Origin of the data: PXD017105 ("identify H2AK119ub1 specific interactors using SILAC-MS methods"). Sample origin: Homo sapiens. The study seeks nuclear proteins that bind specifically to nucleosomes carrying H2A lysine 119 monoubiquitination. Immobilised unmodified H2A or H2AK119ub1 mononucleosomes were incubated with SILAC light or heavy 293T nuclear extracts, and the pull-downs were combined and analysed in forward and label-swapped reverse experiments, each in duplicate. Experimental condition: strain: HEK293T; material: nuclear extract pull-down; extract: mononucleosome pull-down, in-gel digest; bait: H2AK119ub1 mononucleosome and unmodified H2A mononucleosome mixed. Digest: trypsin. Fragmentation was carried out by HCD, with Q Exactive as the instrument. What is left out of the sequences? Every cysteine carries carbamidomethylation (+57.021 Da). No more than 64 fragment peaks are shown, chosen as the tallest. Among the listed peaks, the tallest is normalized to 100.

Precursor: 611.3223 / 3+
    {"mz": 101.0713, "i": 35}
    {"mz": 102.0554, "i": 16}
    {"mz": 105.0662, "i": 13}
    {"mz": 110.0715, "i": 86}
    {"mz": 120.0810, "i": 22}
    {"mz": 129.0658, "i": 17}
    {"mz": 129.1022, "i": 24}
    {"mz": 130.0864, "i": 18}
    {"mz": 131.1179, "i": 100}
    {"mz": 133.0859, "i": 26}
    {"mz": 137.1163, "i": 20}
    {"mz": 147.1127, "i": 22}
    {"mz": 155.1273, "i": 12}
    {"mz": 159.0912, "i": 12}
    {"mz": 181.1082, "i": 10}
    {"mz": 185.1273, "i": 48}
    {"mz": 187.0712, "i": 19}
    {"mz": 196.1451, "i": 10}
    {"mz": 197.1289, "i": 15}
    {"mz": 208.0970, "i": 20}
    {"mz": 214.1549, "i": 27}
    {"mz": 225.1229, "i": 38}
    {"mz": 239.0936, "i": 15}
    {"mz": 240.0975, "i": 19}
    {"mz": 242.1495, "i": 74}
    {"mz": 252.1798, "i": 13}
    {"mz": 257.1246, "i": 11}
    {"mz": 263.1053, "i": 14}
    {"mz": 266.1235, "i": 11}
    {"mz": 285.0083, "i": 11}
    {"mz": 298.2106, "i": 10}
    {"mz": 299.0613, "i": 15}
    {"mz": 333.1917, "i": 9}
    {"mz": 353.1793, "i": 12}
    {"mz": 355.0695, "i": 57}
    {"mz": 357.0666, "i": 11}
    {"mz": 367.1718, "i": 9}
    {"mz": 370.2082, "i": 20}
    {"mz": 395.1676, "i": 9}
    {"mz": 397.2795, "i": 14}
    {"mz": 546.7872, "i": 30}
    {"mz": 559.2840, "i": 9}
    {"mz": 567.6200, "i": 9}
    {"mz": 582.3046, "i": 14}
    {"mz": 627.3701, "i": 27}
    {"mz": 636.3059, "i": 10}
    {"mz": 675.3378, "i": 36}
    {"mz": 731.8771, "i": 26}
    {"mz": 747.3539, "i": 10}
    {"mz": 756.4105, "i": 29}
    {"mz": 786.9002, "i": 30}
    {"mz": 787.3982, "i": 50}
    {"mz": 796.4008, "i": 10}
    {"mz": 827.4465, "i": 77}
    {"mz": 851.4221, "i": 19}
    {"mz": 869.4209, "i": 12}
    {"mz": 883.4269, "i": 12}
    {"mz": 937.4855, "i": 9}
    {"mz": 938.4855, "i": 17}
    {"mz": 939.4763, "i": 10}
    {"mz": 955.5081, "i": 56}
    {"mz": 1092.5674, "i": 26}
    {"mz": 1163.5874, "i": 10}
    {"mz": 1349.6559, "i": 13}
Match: LQQLGEAHQAETEVLR(+10.01)
Reliability: 0.99
Calculated mass: 1830.9463 Da
Error: -0.7 ppm
Bonds covered: 12 of 15
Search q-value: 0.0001
Precursor neutral mass: 1830.945 Da
Stretches of unproven order: L1-Q2, G5-E6, T12-E13
Peaks accounted for:
101.0713 → Imm-Q
102.0554 → Imm-E
110.0715 → Imm-H
185.1273 → y1
187.0712 → int(GE)
214.1549 → a2
225.1229 → b2-NH3
242.1495 → b2
257.1246 → int(QQ)
266.1235 → int(HQ)
298.2106 → y2
353.1793 → b3-NH3
370.2082 → b3
395.1676 → int(GEAH)
397.2795 → y3
546.7872 → y9 2+
582.3046 → y10 2+
627.3701 → y5
675.3378 → y12 2+
731.8771 → y13 2+
756.4105 → y6
786.9002 → y14-H2O 2+
787.3982 → y14-NH3 2+
827.4465 → y7
851.4221 → y15-NH3 2+
938.4855 → y8-NH3
955.5081 → y8
1092.5674 → y9
1349.6559 → y12